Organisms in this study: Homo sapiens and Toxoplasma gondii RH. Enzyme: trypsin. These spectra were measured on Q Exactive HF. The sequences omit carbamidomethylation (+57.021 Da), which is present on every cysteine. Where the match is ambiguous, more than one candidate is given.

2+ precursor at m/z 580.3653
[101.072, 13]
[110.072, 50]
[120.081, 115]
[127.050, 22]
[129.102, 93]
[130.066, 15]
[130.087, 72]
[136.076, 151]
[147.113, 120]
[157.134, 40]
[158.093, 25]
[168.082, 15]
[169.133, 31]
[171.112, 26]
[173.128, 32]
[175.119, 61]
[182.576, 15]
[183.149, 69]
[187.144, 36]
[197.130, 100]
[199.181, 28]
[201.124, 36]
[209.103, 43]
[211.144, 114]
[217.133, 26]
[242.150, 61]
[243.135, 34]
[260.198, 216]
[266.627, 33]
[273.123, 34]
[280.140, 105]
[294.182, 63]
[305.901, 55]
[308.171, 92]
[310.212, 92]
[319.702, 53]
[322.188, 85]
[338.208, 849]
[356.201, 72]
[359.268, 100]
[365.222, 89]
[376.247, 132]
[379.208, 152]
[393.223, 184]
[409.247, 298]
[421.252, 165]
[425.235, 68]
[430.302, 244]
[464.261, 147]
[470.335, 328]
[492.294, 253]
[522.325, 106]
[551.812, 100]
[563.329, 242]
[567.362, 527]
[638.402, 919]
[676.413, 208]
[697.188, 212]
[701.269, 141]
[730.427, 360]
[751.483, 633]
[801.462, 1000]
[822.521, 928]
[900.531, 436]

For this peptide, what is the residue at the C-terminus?
That is lysine (K).

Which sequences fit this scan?
* [Gln->pyro-Glu]-QLLALAHAVLK 0.99

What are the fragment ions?
801.462  b8
822.521  y8
638.402  y6
338.208  b3
751.483  y7
567.362  y5
900.531  b9
730.427  b7
409.247  b4
430.302  y4
260.198  y2
393.223  internal-ALAH
379.208  internal-AHAV
376.247  y7++
147.113  y1
522.325  b5
280.140  internal-AHA
197.130  a2
359.268  y3
129.102  y1-H2O
308.171  internal-HAV
310.212  a3
322.188  internal-LAH
130.087  y1-NH3
319.702  y6++
110.072  imm H
209.103  internal-AH
171.112  internal-AV
101.072  imm Q